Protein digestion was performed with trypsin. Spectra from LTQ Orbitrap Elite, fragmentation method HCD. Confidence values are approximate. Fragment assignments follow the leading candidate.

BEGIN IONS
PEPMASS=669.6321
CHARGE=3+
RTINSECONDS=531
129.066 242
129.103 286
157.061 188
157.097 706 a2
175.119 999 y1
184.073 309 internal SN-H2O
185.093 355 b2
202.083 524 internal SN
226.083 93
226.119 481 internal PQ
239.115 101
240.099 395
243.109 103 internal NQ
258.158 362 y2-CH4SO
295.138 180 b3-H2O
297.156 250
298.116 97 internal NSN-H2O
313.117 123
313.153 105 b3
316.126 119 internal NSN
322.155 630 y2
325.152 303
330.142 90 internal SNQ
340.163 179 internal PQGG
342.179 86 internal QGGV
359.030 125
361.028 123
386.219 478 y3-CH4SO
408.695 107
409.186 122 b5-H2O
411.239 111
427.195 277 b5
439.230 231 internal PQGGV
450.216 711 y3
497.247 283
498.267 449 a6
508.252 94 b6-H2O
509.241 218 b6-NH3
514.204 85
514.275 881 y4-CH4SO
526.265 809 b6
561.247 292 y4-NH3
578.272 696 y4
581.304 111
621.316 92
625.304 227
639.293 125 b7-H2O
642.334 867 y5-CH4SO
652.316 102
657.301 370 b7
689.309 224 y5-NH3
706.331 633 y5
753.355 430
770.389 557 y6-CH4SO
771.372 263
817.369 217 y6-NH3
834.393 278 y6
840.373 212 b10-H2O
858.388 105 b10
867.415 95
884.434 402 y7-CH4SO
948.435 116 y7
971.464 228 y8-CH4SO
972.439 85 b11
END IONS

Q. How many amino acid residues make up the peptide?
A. 19 amino acid residues.

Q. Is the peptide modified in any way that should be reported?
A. Yes: oxidation on M18.

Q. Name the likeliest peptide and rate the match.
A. SPQGGVMGGSNSNQQQQM[Oxidation]R (very strong)

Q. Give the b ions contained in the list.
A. b2, b3, b5, b6, b7, b10 and b11.

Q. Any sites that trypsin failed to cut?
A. None present.

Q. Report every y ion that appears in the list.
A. y1, y2, y3, y4, y5, y6 and y7.

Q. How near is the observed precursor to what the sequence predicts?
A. Calculated m/z 669.6304 implies an error of +2.5 ppm.